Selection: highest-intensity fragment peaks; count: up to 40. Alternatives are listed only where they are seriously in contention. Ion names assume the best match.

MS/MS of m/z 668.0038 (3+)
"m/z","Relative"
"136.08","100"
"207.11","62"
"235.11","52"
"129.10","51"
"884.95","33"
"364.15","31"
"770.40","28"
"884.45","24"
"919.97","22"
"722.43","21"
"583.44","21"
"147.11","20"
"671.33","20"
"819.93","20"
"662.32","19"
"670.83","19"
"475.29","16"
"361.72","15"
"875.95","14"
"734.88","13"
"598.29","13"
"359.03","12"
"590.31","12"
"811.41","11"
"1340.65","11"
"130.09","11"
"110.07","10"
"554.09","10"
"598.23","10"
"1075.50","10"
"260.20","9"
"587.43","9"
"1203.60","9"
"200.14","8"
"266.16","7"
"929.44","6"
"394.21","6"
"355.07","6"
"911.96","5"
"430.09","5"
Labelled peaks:
y1	147.11
y2	260.20
y4	475.29
y5	590.31
y9	1075.50
y10	1203.60
y11	1340.65
y11++	670.83
y12++	734.88
y13++	770.40
y14++	819.93
y15++	884.45
y16++	919.97
b2	235.11
b3	364.15
y1-H2O	129.10
y1-NH3	130.09
y8-NH3	929.44
y14-NH3++	811.41
a2	207.11
int. AK	200.14
int. KH	266.16
imm(H)	110.07
imm(Y)	136.08
y11++ isotope	671.33
y15++ isotope	884.95
Match: YAEVAKHKEQNNDSQLK
Conf.: confident, 99%
Mods: none | Theoretical neutral mass: 2000.9916 Da | Precursor mass error: -1.0 ppm | Bonds covered: 12 of 16 | Protein's organism: Homo sapiens | Order not shown by the fragments: E9-N12, S14-Q15

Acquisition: The specimen is from Homo sapiens. Enzyme: trypsin. Method used for fragmentation: HCD.